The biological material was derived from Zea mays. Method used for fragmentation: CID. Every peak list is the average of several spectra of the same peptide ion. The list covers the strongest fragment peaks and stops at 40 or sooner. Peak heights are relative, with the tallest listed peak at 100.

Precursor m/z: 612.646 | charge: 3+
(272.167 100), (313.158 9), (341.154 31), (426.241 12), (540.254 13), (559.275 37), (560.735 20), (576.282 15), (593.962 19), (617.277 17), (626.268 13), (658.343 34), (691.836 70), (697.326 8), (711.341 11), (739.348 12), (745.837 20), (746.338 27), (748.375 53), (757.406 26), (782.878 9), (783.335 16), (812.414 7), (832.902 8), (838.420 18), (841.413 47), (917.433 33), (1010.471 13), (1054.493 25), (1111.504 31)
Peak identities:
y2 +PR: 272.167
y5 +TAD: 559.275
y6 +V: 658.343
y7 +V: 757.406
y8 +C(cam): 917.433
y9 +H: 1054.493
y12^2+ +TNL: 691.836
y13^2+ +L: 748.375
y14^2+ +W: 841.413
b3 +GPW: 341.154
b9^2+: 540.254
b14^2+: 782.878
y14-NH3^2+: 832.902
a3: 313.158
ID: GPWLTNLHC(cam)VVTADPR
Estimated probability: 0.99
Other contenders: -
Modified residues: carbamidomethylation on C9 | Chemical formula: C81H126N24O23S | Intensity explained: 66% | Cleavages seen: 9 of 15 | Stretches of unproven order: G1-P2, T5-L7, T12-D14, P15-R16